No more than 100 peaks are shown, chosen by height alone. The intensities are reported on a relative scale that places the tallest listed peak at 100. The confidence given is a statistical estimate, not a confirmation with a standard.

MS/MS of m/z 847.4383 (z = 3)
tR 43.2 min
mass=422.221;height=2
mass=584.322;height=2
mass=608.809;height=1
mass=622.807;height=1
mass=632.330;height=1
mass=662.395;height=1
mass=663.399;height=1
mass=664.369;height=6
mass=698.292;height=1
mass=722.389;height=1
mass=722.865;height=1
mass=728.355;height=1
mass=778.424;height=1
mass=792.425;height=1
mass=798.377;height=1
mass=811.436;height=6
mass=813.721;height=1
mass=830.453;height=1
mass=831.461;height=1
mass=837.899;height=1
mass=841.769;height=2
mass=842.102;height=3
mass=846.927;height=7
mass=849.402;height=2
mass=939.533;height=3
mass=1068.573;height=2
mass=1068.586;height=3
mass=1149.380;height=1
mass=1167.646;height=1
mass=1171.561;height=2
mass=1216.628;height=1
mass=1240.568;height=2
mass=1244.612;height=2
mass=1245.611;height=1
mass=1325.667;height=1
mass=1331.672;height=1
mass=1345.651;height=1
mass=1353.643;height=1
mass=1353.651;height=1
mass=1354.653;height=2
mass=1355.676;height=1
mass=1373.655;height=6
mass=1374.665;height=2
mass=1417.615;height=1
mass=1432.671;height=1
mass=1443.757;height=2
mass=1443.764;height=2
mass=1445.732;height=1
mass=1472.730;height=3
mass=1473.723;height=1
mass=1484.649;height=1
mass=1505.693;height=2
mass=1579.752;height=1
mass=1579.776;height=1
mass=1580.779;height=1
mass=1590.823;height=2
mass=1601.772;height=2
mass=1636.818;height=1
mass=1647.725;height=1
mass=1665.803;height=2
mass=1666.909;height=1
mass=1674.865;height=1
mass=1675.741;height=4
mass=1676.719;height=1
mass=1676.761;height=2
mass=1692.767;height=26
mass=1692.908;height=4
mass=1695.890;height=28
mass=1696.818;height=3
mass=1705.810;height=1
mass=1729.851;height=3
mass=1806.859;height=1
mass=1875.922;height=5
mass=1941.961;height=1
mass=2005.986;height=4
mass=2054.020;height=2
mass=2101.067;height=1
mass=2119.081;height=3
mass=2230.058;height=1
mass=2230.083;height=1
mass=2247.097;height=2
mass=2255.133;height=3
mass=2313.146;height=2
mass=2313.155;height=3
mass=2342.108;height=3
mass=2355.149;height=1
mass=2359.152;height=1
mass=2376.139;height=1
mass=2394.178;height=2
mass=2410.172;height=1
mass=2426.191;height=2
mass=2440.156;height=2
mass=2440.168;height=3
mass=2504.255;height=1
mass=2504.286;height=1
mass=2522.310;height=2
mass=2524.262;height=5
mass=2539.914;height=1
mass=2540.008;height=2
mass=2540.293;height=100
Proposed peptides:
1. LNGHLKN(deam)GDFFEVEKFPTATFK [0.95]
Modified residues: deamidation on N7
Molecular formula: C119H174N28O34
Error: +7.2 ppm
Measured neutral mass: 2539.293 Da
Residues the ladder does not order: L1-N2, G3-H4, K6-N7, G8-D9, P17-T20
Interpreted peaks:
2540.293 precursor
1373.655 b12
811.436 y7
664.369 y6
2005.986 y17
939.533 y8
2313.155 y20
1472.730 b13
1729.851 b15
2119.081 y18
842.102 precursor-17^3+ 13C
841.769 precursor-17^3+
1068.573 y9
1601.772 b14
2394.178 b21
1374.665 b12 13C
584.322 y10^2+
2247.097 b20
1443.757 y12
1590.823 y13
1244.612 b11
422.221 b4
1245.611 b11 13C
1473.723 b13 13C
1345.651 a12
622.807 b11^2+
1167.646 y10
778.424 b7
722.389 y12^2+
2410.172 y21-17
2230.083 b20-17
728.355 b13-17^2+
2101.067 y18-18

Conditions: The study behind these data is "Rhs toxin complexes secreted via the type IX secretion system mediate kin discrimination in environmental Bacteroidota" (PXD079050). Sample: Chryseobacterium nematophagum. The sample: material: culture supernatant (secreted proteins); time: overnight culture; extract: TCA precipitation. The protein sample was treated with trypsin for digestion. The measurements were made on timsTOF HT.